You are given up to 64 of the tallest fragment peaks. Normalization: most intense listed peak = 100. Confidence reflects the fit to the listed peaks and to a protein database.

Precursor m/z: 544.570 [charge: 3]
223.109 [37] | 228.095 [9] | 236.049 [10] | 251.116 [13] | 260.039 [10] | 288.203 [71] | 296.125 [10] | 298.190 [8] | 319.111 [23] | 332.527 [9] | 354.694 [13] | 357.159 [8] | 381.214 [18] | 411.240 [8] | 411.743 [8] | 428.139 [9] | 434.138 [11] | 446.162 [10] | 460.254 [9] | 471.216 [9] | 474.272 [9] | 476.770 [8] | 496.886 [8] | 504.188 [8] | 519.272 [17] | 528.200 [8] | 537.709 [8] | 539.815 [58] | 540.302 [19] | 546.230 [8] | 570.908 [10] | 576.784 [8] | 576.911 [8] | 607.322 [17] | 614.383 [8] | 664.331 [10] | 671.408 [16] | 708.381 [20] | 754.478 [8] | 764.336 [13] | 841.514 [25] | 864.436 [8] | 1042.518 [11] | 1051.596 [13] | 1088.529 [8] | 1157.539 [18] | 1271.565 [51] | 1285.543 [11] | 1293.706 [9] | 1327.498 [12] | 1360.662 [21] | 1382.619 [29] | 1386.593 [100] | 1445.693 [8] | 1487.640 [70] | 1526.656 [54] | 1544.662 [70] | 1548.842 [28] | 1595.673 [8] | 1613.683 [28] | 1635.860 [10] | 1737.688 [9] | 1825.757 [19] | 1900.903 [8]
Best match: SGTDDDRYDFGDLR, very high
Mods: none | Formula: C67H98N20O28 | Matched intensity: 38% | Bond coverage: 7 of 13 | Observed mass: 1630.688 Da
Assigned peaks: {"y11": 1386.593, "y2": 288.203, "y12": 1487.640, "y13": 1544.662, "y13-H2O": 1526.656, "y10": 1271.565, "y5": 607.322, "y4": 460.254, "b3-H2O": 228.095, "b9-H2O++": 504.188}

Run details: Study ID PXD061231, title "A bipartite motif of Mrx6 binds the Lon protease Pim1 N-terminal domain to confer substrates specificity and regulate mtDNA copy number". The sample was prepared from Saccharomyces cerevisiae. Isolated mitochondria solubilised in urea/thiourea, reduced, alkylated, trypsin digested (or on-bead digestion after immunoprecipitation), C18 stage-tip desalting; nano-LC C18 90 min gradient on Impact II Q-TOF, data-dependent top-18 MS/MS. Experimental condition: material: mitochondria. Digestion enzyme: trypsin. The peptides were measured on impact II. Fragments with a clear isotope pattern were recalculated as singly charged ions.